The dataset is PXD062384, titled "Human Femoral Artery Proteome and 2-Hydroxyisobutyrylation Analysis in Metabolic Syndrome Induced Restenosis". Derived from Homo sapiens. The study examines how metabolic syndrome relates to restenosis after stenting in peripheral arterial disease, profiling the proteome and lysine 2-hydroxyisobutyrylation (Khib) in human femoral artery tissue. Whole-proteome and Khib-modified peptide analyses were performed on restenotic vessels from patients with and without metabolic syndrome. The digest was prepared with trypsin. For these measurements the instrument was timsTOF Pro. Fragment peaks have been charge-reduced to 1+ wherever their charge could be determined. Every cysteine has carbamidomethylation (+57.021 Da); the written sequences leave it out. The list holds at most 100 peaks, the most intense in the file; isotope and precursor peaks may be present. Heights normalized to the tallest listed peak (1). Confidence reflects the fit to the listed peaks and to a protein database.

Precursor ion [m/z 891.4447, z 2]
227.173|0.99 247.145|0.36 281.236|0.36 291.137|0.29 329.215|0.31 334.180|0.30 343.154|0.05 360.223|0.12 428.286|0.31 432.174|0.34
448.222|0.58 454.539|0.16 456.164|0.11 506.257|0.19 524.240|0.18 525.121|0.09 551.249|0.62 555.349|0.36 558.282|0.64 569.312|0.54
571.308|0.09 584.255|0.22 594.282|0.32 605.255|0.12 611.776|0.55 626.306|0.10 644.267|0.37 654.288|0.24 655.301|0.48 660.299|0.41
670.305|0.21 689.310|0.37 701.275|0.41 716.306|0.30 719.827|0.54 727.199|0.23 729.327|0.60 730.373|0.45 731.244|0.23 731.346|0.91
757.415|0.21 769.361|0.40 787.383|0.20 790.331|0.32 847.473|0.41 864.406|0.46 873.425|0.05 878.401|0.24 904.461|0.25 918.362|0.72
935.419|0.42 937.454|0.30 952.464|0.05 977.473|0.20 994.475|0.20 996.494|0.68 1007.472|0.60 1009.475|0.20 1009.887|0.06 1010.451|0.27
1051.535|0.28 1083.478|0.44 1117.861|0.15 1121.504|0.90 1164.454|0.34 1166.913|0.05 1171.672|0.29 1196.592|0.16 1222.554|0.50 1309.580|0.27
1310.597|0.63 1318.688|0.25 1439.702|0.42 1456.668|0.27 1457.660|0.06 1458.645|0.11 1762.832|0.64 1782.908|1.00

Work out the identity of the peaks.
227.17	b2+
594.28	y6+
611.78	y12++
655.30	y13++
719.83	y14-H2O++
731.35	y7+
769.36	y15-H2O++
878.40	y8+
904.46	b9+
935.42	y9+
1051.54	b10+
1121.50	y11+
1222.55	y12+
1309.58	y13+
1456.67	y14+
1457.66	y14+ isotope

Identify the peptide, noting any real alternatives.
{"LLVFSTDAGFHFAGDGK": 0.99}